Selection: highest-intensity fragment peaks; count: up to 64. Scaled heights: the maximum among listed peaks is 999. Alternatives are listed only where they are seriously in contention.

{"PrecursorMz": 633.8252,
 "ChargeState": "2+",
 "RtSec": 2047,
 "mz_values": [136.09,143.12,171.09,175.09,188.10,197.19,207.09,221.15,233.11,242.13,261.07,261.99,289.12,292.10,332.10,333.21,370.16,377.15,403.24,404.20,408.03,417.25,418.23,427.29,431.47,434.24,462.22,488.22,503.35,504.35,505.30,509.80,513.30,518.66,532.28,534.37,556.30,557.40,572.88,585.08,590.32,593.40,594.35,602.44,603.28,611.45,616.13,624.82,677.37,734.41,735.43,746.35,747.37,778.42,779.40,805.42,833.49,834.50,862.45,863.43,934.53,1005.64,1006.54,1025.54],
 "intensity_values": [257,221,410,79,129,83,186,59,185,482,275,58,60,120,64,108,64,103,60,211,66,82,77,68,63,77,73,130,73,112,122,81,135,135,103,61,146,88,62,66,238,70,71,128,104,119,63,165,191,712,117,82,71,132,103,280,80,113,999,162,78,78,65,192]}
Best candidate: GLAYGAGSSVATGR, 0.99
Mods: none
Formula: C53H87N17O19
Monoisotopic mass: 1265.6364 Da
Precursor mass error: -0.4 ppm
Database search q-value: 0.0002
Marked peaks:
y10 862.45
y8 734.41
b3 242.13
b2 171.09
y9 805.42
immonium Y 136.09
y6 or b7 590.32
a2 143.12
y4 404.20
y11 1025.54
y7 or b8 677.37
precursor-H2O++ 624.82
y11++ 513.30
a6 505.30
y8 isotope 735.43
y3 333.21
a4 377.15
b9-H2O 746.35
y1 175.09
b11 934.53
a5 434.24
y5 503.35
b5 462.22
y9++ 403.24

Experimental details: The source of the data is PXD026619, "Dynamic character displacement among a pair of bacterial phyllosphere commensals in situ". The study's record names Rhizobium sp. Leaf68 and Sphingomonas sp. Leaf257. The digestion used trypsin. Acquired on Orbitrap Fusion with HCD. Fragments were measured at unit resolution, so match them within 0.5 m/z.